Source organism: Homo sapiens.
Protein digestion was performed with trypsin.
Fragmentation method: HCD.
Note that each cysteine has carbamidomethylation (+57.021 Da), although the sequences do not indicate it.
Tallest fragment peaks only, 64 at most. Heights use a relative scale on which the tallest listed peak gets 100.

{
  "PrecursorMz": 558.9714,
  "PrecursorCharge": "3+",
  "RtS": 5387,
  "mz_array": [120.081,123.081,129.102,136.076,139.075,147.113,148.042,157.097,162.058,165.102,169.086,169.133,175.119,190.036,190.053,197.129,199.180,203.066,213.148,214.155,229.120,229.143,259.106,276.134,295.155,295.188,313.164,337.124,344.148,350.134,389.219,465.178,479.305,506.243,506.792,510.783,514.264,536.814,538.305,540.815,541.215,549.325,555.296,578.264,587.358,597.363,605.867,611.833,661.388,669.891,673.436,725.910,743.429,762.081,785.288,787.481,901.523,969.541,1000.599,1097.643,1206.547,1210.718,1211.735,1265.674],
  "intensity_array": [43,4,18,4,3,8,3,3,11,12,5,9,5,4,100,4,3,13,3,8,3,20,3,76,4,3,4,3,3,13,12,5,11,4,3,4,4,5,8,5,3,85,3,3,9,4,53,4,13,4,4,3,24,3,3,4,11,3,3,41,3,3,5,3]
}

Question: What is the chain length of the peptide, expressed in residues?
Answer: Residues: 14.

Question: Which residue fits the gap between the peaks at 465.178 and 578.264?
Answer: Gap: 113.086 | Match: leucine or isoleucine (L/I) | Residue mass: 113.084

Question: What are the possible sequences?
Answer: [Acetyl]-M[Oxidation]FQLPVNNLGSLRK (very strong)

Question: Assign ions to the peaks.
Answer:
120.08 immonium F
129.10 y1-H2O
147.11 y1
162.06 a1
169.13 int(PV-CO)
190.05 b1
197.13 int(PV)
276.13 int(FQ)
337.12 b2
389.22 int(FQL)
465.18 b3
514.26 b4-CH4SO
540.82 y10-NH3++
549.33 y10++
578.26 b4
605.87 y11++
661.39 y12-NH3++
669.89 y12++
673.44 y6
743.43 y13++
787.48 y7
901.52 y8
1000.60 y9
1097.64 y10
1210.72 y11

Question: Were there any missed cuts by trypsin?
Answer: 1 skipped, after R13.

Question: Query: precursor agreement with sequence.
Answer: Expected m/z 558.9714; deviation 0.0 ppm.

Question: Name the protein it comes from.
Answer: Activity-dependent neuroprotector homeobox protein (ADNP, Q9H2P0), residues 1 to 14.